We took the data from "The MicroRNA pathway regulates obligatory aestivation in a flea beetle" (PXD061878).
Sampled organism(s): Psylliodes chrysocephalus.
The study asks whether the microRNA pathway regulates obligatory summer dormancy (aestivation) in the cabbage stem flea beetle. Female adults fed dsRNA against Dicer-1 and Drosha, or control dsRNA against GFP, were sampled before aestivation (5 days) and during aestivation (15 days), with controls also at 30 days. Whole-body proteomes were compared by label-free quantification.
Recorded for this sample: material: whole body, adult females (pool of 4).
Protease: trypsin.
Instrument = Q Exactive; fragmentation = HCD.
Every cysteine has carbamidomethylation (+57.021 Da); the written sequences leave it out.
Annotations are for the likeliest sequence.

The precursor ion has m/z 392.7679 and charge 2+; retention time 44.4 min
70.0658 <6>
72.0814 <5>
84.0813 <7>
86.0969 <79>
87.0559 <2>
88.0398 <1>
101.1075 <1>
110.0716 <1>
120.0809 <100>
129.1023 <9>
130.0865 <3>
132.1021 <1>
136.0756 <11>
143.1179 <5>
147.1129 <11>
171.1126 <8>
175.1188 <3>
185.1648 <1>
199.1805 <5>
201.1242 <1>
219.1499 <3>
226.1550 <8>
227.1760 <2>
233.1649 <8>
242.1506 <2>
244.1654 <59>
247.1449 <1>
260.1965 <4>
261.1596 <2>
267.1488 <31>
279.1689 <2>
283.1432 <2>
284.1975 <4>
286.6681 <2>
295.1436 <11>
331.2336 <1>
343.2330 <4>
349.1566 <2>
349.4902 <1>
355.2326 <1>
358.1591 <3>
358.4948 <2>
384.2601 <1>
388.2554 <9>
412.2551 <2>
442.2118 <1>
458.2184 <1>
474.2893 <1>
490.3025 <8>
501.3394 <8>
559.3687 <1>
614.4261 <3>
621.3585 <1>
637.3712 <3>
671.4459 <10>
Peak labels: [(147.1129, "y1 +K"), (260.1965, "y2 +L"), (331.2336, "y3 +A"), (388.2554, "y4 +G"), (501.3394, "y5 +L"), (614.4261, "y6 +L"), (671.4459, "y7 +G"), (171.1126, "b2 +LG"), (284.1975, "b3 +L"), (129.1023, "y1-H2O"), (130.0865, "y1-NH3"), (143.1179, "a2"), (242.1506, "internal-LGA"), (355.2326, "internal-LLGA"), (84.0813, "imm K-NH3"), (86.0969, "imm L/I"), (101.1075, "imm K")]
Sequences that fit:
  LGLLGALK: 99%
Chemical formula: C37H69N9O9
Precursor mass error: -0.7 ppm
Matched intensity: 36%
Cleavages seen: 7 of 7
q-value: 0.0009
From protein: Carboxylic ester hydrolase (PSYICH_LOCUS9872, A0A9P0D123)
Position in protein: 143-150